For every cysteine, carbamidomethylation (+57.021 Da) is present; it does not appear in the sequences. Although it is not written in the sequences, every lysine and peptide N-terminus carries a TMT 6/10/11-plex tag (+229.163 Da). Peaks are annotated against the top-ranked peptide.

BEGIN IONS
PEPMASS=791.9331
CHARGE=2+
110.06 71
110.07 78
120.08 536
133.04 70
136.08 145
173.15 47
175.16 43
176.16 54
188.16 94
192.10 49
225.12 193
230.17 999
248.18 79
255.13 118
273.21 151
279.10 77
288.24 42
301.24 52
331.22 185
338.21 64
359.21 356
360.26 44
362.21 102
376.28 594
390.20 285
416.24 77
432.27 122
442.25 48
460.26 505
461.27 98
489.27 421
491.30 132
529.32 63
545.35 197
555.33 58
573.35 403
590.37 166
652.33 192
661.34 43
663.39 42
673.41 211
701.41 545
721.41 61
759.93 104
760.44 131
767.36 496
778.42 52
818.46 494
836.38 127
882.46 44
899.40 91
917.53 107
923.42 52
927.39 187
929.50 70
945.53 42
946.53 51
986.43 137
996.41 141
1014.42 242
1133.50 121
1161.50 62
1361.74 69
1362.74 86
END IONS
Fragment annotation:
376.28  y1
491.30  y2
882.46  y5
359.21  b1
460.26  b2
573.35  b3
701.41  b4
945.53  b6
721.41  y4-CH4SO
818.46  y5-CH4SO
946.53  y6-CH4SO
442.25  b2-H2O
555.33  b3-H2O
331.22  a1
432.27  a2
545.35  a3
673.41  a4
917.53  a6
759.93  p-CH4SO²⁺
120.08  imm F
230.17  tag ion
760.44  p-CH4SO²⁺ M+1
Suggested sequence: ETLQPFM[Oxidation]N[Deamidated]K
ID confidence: 99%
Modified residues: oxidation on M7 and deamidation on N8; Chemical formula: C65[13C]8H117N13[15N]2O21S; Calculated monoisotopic mass: 1581.8478 Da; Mass error: +2.4 ppm; Matched intensity: 55%; Bonds covered: 7 of 8; Protein's organism: Mus musculus

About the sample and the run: Species: Mus musculus.